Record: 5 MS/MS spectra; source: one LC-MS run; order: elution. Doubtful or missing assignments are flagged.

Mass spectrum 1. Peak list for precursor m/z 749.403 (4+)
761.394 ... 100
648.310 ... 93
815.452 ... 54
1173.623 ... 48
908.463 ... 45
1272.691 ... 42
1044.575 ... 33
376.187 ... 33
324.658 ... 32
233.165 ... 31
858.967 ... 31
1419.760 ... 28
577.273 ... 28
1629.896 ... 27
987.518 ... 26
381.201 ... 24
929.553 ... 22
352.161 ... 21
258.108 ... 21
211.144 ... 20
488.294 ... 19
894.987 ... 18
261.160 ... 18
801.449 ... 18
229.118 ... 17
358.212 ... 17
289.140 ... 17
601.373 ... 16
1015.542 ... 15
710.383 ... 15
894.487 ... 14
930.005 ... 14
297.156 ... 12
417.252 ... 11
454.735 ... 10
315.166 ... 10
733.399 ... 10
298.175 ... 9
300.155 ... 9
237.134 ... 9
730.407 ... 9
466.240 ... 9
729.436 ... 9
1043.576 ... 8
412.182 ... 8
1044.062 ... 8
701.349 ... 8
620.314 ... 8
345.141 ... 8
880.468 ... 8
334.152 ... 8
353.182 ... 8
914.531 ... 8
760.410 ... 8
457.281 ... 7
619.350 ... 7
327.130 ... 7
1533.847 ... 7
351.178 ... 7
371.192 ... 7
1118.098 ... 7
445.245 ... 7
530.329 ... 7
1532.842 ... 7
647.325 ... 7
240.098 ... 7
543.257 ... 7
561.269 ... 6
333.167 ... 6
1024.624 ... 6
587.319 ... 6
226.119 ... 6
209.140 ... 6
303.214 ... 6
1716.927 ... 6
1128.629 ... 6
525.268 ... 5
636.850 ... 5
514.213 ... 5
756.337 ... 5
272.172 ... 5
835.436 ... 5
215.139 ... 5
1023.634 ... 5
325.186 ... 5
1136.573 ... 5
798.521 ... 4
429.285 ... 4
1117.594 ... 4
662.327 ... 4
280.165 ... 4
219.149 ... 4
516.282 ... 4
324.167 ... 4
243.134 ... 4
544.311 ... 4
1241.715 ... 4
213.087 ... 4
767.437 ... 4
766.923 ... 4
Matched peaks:
| m/z | ion |
|---|---|
| 303.214 | y2+ +KR |
| 417.252 | y3+ +N |
| 488.294 | y4+ +A |
| 601.373 | y5+ +I |
| 729.436 | y6+ +Q |
| 929.553 | y8+ +IS |
| 1044.575 | y9+ +D |
| 1173.623 | y10+ +E |
| 587.319 | y10++ |
| 1272.691 | y11+ +V |
| 636.850 | y11++ |
| 1419.760 | y12+ +F |
| 710.383 | y12++ |
| 1532.842 | y13+ +L |
| 766.923 | y13++ |
| 1629.896 | y14+ +P |
| 815.452 | y14++ |
| 1716.927 | y15+ +S |
| 858.967 | y15++ |
| 894.487 | y16++ +A |
| 930.005 | y17++ +A |
| 987.518 | y18++ +D |
| 1044.062 | y19++ +I |
| 1117.594 | y20++ +F |
| 237.134 | b2+ +HV |
| 352.161 | b3+ +N[Deamidated] |
| 577.273 | b5+ +PQ |
| 289.140 | b5++ |
| 648.310 | b6+ +A |
| 324.658 | b6++ |
| 761.394 | b7+ +I |
| 381.201 | b7++ |
| 908.463 | b8+ +F |
| 454.735 | b8++ |
| 1136.573 | b10+ +ID |
| 334.152 | b3-H2O+ |
| 209.140 | a2+ |
| 324.167 | a3+ |
| 620.314 | a6+ |
| 733.399 | a7+ |
| 880.468 | a8+ |
| 211.144 | int(PL) |
| 213.087 | int(N[Deamidated]P) |
| 226.119 | int(PQ) |
| 229.118 | int(ID) |
| 233.165 | int(IF-CO) |
| 258.108 | int(DAA) |
| 261.160 | int(IF) |
| 280.165 | int(SPL-H2O) |
| 297.156 | int(PQA) |
| 298.175 | int(SPL) |
| 300.155 | int(IDA) |
| 345.141 | int(DAAS) |
| 358.212 | int(PLF) |
| 371.192 | int(IDAA) |
| 376.187 | int(FID) |
| 412.182 | int(N[Deamidated]PQA) |
| 445.245 | int(SPLF) |
| 457.281 | int(PLFV) |
| 701.349 | int(PLFVED) |
| 894.987 | y16++ isotope |
| 1118.098 | y20++ isotope |
| 1533.847 | y13+ isotope |
Match: HVN[Deamidated]PQAIFIDAASPLFVEDISQIANKR
Confidence in the match: 0.55
Other candidates: HVNPQ[Deamidated]AIFIDAASPLFVEDISQIANKR 0.40
Too few site-determining ions to place the modification firmly.

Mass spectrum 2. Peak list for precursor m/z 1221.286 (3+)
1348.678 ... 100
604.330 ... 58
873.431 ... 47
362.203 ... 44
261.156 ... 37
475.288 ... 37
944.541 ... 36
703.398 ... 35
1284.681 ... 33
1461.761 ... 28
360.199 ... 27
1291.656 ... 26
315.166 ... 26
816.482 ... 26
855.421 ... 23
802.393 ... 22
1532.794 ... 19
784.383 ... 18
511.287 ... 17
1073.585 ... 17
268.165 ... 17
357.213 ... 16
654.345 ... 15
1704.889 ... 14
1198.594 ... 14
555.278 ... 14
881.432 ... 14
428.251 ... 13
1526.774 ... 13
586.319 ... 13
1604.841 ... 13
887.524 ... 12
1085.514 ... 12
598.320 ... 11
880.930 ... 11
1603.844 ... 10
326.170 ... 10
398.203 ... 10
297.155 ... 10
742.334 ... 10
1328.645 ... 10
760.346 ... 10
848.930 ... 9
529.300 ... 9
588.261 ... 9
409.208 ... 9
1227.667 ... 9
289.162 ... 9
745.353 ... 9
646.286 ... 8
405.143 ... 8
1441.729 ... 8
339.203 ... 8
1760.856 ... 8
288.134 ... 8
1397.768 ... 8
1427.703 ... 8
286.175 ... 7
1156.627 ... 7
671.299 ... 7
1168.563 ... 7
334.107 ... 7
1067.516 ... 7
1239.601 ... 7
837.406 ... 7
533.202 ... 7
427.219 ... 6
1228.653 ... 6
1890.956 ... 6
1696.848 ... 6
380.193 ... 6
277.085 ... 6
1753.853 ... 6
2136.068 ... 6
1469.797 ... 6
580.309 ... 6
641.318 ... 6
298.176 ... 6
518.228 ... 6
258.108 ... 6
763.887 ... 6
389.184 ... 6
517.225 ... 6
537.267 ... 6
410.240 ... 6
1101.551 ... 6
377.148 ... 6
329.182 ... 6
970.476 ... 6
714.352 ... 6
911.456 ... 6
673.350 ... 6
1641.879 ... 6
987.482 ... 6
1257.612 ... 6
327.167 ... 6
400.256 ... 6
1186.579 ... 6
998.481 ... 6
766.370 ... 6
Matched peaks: none
Match: no peptide assigned

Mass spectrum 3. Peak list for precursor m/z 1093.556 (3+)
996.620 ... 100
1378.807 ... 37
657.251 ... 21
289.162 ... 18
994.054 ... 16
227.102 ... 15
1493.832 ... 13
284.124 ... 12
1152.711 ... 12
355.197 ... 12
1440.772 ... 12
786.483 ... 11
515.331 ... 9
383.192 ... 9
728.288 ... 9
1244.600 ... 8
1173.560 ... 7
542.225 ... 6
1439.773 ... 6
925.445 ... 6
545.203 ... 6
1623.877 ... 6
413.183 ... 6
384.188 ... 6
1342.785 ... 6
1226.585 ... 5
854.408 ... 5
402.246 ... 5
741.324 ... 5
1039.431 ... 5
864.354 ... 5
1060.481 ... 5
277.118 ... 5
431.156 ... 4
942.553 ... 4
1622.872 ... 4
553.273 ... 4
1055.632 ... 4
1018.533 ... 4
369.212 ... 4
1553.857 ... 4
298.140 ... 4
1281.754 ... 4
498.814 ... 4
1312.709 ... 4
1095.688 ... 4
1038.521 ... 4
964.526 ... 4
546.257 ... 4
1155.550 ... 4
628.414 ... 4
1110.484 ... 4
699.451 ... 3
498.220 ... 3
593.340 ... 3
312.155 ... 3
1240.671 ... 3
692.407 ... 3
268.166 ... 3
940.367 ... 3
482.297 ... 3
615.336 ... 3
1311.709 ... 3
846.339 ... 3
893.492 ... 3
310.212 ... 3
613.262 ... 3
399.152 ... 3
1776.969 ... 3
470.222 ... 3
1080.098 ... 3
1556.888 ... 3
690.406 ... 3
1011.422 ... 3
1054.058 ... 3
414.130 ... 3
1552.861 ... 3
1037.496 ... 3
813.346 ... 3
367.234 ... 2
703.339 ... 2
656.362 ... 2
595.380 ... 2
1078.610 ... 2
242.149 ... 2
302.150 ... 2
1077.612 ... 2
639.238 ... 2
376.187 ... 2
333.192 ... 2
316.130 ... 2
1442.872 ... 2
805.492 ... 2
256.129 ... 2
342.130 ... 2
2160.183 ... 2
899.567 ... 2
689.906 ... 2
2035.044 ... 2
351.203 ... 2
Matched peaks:
| m/z | ion |
|---|---|
| 289.162 | y3+ +GGR |
| 402.246 | y4+ +I |
| 515.331 | y5+ +L |
| 628.414 | y6+ +I |
| 699.451 | y7+ +A |
| 786.483 | y8+ +S |
| 899.567 | y9+ +I |
| 996.620 | y10+ +P |
| 498.814 | y10++ |
| 1095.688 | y11+ +V |
| 1152.711 | y12+ +G |
| 1281.754 | y13+ +E |
| 1378.807 | y14+ +P |
| 689.906 | y14++ |
| 1493.832 | y15+ +D |
| 1622.872 | y16+ +E |
| 2035.044 | y19+ +PEW |
| 864.354 | b8+ |
| 1060.481 | b10+ +PV |
| 1173.560 | b11+ +I |
| 1244.600 | b12+ +A |
| 302.150 | b3-H2O+ |
| 846.339 | b8-H2O+ |
| 1155.550 | b11-H2O+ |
| 1226.585 | b12-H2O+ |
| 227.102 | int(PE) |
| 256.129 | int(PAS) |
| 284.124 | int(PEG) |
| 298.140 | int(APE) |
| 310.212 | int(PVI) |
| 316.130 | int(EW) |
| 342.130 | int(EDP) |
| 367.234 | int(GVPI) |
| 369.212 | int(PISA) |
| 383.192 | int(PEGV) |
| 399.152 | int(DPEG) |
| 413.183 | int(PEW) |
| 431.156 | int(WED) |
| 482.297 | int(PISAI) |
| 542.225 | int(PEWE) |
| 545.203 | int(PASQ[Deamidated]C[Carbamidomethyl]) |
| 595.380 | int(PISAIL) |
| 657.251 | int(PEWED) |
| 690.406 | y14++ isotope |
| 1623.877 | y16+ isotope |
Match: FTAPASQ[Deamidated]C[Carbamidomethyl]PVIAPEWEDPEGVPISAILIGGR
Confidence in the match: 0.95
Other candidates: none
Modified residues: deamidation on Q7 and carbamidomethylation on C8
Order not fixed by the main ion series: F1-C8, P9-V10, P13-W15, G29-R31

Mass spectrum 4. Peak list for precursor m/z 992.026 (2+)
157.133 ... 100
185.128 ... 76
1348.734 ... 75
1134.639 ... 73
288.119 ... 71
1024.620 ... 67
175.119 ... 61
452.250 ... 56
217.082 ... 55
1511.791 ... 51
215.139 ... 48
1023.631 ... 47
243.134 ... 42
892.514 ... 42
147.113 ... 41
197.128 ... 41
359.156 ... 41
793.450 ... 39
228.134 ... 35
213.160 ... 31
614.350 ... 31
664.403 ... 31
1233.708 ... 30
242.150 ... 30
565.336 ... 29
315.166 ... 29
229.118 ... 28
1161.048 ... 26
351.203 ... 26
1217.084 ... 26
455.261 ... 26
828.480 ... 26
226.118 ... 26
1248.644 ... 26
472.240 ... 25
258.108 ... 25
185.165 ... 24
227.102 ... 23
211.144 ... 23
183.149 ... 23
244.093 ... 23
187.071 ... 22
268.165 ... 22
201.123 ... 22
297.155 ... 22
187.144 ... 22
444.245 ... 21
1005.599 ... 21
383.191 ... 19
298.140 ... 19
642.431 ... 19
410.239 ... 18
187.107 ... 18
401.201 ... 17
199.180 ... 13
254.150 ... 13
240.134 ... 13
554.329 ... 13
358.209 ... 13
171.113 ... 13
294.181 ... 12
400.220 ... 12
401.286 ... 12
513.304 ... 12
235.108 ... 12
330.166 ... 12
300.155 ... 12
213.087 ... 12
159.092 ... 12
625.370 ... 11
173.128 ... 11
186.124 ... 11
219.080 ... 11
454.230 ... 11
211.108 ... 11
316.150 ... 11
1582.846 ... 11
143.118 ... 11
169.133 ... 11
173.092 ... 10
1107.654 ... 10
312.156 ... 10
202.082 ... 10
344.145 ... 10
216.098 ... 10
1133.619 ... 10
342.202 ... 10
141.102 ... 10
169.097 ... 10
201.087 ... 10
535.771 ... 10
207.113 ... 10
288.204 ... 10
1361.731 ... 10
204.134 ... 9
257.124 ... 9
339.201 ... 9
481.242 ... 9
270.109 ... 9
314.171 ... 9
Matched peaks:
| m/z | ion |
|---|---|
| 147.113 | y1+ +K |
| 294.181 | y2+ +F |
| 351.203 | y3+ +G |
| 452.250 | y4+ +T |
| 565.336 | y5+ +L |
| 664.403 | y6+ +V |
| 793.450 | y7+ +E |
| 892.514 | y8+ +V |
| 1005.599 | y9+ +L |
| 1134.639 | y10+ +E |
| 1233.708 | y11+ +V |
| 1348.734 | y12+ +N[Deamidated] |
| 1511.791 | y13+ +Y |
| 1582.846 | y14+ +A |
| 185.128 | b2+ +AI |
| 401.201 | b4+ +TD |
| 472.240 | b5+ +A |
| 268.165 | b3-H2O+ |
| 383.191 | b4-H2O+ |
| 454.230 | b5-H2O+ |
| 157.133 | a2+ |
| 444.245 | a5+ |
| 270.109 | int(TDA-H2O) |
| 288.119 | int(TDA) |
| 312.156 | int(ITD-H2O) |
| 330.166 | int(ITD) |
| 342.202 | int(VEL) |
| 344.145 | int(N[Deamidated]VE) |
Match: AITDAYN[Deamidated]VELVEVLTGFK
Confidence in the match: 0.99
Other candidates: none
Modified residues: deamidation on N7
Order not fixed by the main ion series: A1-I2, T3-D4

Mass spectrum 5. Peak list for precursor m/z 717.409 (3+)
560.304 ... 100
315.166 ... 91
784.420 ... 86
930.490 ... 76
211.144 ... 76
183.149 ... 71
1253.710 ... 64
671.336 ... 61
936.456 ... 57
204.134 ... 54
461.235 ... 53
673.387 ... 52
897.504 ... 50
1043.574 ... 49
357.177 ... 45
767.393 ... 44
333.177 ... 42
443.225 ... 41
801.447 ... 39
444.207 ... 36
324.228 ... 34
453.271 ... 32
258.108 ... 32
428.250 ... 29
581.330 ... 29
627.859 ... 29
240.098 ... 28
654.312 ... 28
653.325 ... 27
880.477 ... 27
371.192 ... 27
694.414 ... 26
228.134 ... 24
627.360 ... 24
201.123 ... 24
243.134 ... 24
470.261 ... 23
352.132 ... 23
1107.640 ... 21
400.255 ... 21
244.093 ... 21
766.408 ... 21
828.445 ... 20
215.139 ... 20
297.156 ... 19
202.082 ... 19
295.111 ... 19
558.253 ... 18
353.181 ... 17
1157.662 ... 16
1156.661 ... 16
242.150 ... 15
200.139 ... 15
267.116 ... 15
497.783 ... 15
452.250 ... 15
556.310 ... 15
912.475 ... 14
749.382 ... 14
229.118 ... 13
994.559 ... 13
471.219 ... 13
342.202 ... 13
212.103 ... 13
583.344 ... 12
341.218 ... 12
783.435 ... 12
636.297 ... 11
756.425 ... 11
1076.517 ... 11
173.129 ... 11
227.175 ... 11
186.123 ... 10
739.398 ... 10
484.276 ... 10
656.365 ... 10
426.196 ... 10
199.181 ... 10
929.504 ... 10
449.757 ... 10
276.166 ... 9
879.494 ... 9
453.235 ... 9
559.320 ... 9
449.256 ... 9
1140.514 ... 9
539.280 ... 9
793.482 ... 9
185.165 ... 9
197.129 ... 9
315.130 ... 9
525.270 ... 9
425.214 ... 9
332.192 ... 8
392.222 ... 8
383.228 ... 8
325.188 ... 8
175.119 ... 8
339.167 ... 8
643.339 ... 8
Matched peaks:
| m/z | ion |
|---|---|
| 204.134 | y2+ +GK |
| 333.177 | y3+ +Q[Deamidated] |
| 461.235 | y4+ +Q |
| 560.304 | y5+ +V |
| 673.387 | y6+ +I |
| 801.447 | y7+ +Q |
| 930.490 | y8+ +E |
| 1043.574 | y9+ +L |
| 1156.661 | y10+ +L |
| 1253.710 | y11+ +P |
| 627.360 | y11++ |
| 201.123 | b2+ +IS |
| 315.166 | b3+ +N |
| 428.250 | b4+ +I |
| 556.310 | b5+ +Q |
| 671.336 | b6+ +D |
| 784.420 | b7+ +I |
| 897.504 | b8+ +L |
| 994.559 | b9+ +P |
| 1107.640 | b10+ +L |
| 186.123 | y2-H2O+ |
| 443.225 | y4-H2O+ |
| 444.207 | y4-NH3+ |
| 656.365 | y6-NH3+ |
| 912.475 | y8-H2O+ |
| 297.156 | b3-H2O+ |
| 539.280 | b5-NH3+ |
| 653.325 | b6-H2O+ |
| 654.312 | b6-NH3+ |
| 766.408 | b7-H2O+ |
| 767.393 | b7-NH3+ |
| 879.494 | b8-H2O+ |
| 880.477 | b8-NH3+ |
| 173.129 | a2+ |
| 400.255 | a4+ |
| 643.339 | a6+ |
| 756.425 | a7+ |
| 183.149 | int(LP-CO) |
| 199.181 | int(IL-CO) |
| 200.139 | int(NI-CO) |
| 202.082 | int(SN) |
| 211.144 | int(LP) |
| 215.139 | int(LE-CO) |
| 227.175 | int(IL) |
| 228.134 | int(NI) |
| 229.118 | int(DI) |
| 240.098 | int(EQ-H2O) |
| 242.150 | int(IQ) |
| 243.134 | int(LE) |
| 244.093 | int(QD) |
| 258.108 | int(EQ) |
| 315.130 | int(QQ[Deamidated]G) |
| 324.228 | int(ILP) |
| 341.218 | int(QIV) |
| 342.202 | int(DIL) |
| 353.181 | int(LEQ-H2O) |
| 357.177 | int(IQD) |
| 371.192 | int(LEQ) |
| 453.271 | int(PLLE) |
| 470.261 | int(IQDI) |
| 471.219 | int(NIQD) |
| 484.276 | int(LLEQ) |
| 581.330 | int(PLLEQ) |
| 694.414 | int(PLLEQI) |
| 627.859 | y11++ isotope |
| 1157.662 | y10+ isotope |
Match: ISNIQDILPLLEQIVQQ[Deamidated]GK
Confidence in the match: 0.90
Other candidates: ISNIQDILPLLEQIVQ[Deamidated]QGK 0.10
Too few site-determining ions to place the modification firmly.
Modified residues: deamidation on Q17
Order not fixed by the main ion series: I1-S2, G18-K19

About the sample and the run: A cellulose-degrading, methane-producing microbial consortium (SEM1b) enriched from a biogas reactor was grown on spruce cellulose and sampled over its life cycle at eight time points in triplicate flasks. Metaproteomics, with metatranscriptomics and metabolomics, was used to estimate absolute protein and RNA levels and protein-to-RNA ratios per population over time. Experimental condition: organism: SEM1b microbial consortium (Ruminiclostridium thermocellum, Coprothermobacter proteolyticus, Methanothermobacter thermautotrophicus and others); material: cells from culture; medium: spruce cellulose medium; time: 23 h. Proteolytic enzyme: trypsin. The instrument in this experiment was Q Exactive; ions were fragmented by HCD.